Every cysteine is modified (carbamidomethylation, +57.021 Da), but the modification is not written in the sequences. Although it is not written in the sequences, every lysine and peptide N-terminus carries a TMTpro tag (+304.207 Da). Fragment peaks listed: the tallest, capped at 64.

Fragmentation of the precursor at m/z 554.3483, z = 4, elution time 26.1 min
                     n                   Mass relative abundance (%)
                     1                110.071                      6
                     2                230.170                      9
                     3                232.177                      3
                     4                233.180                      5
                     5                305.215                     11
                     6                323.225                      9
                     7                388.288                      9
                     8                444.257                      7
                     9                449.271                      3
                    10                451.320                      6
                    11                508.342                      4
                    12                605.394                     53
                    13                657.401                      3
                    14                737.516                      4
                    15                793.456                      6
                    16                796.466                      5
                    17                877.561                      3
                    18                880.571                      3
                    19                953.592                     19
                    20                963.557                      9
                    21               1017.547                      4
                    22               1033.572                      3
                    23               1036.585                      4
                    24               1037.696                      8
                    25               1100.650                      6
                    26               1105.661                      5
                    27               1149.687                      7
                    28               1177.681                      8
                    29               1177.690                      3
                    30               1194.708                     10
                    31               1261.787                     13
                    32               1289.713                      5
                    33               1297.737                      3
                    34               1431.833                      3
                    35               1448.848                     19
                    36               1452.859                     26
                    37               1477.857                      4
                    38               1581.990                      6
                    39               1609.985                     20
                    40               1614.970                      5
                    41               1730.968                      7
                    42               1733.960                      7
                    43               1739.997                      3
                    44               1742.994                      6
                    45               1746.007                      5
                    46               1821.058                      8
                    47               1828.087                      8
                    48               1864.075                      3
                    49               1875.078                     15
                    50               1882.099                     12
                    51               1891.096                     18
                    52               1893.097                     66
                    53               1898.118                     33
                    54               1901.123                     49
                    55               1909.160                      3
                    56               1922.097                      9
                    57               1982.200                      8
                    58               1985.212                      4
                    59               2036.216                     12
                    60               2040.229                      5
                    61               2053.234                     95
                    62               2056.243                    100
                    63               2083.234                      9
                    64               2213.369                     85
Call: KTDSHKPGK, 99%
Mods: only the fixed ones
Elemental formula: C74[13C]28H172N18[15N]8O26
Mass error: +0.1 ppm
Matched intensity: 18%
Cleavages seen: 6 of 8
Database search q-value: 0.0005
Protein's organism: Rattus norvegicus
Stretches of unproven order: T2-D3, S4-H5
Identified fragments: y1 451.32; y2 508.34; y3 605.39; y4 1037.70; y6 1261.79; y8 1477.86; b1 737.52; b3 953.59; b5 1177.68; b6 1609.99; a5 1149.69; a6 1581.99; Imm-H 110.07; intact tag 305.22

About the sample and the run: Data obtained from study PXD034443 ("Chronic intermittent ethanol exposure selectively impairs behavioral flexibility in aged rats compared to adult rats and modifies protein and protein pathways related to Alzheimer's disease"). Sampled organism(s): Rattus norvegicus. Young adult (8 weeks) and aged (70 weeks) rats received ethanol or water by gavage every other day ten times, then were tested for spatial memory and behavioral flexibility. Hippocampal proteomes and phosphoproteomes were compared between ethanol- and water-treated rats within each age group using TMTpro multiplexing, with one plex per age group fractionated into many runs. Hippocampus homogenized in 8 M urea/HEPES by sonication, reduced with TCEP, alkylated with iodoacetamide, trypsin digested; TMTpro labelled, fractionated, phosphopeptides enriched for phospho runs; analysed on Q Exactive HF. Sample conditions: material: hippocampus; time: aged (70 weeks old at start); tmt mix: ethanol gavage and water gavage rats; fraction: 5. The digesting enzyme was trypsin. Instrument: Q Exactive HF.